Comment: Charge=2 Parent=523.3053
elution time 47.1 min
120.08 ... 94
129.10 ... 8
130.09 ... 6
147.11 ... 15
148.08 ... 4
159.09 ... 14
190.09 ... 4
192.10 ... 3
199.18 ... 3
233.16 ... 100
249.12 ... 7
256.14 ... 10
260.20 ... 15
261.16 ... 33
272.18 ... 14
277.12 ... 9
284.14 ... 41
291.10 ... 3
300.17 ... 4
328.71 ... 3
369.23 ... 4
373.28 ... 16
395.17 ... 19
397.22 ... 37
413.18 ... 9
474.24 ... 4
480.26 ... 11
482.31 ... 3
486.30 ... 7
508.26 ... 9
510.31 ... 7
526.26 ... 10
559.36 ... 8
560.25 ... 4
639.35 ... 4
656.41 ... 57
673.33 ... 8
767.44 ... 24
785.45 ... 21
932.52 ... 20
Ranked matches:
- LFEPWIIK, 99%
Modified residues: none
Chemical formula: C54H80N10O11
Calculated mass: 1044.6008 Da
Mass error: -4.5 ppm
Cleavages seen: 7 of 7
Measured neutral mass: 1044.596 Da
Residues whose order the peaks leave open: none
Labelled peaks:
120.08 → immonium F
129.10 → y(1)-H2O
130.09 → y(1)-NH3
147.11 → y(1)
159.09 → immonium W
233.16 → a(2)
249.12 → internal FE-CO
256.14 → internal PW-CO
260.20 → y(2)
261.16 → b(2)
272.18 → internal WI-CO
277.12 → internal FE
284.14 → internal PW
300.17 → internal WI
328.71 → y(5)^2
373.28 → y(3)
395.17 → internal EPW-H2O
397.22 → internal PWI
413.18 → internal EPW
510.31 → internal PWII
526.26 → internal EPWI
559.36 → y(4)
560.25 → internal FEPW
656.41 → y(5)
673.33 → b(5)
767.44 → y(6)-H2O
785.45 → y(6)
932.52 → y(7)

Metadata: The protein sample was treated with trypsin for digestion. The instrument was Orbitrap Exploris 480, and the fragmentation method was HCD.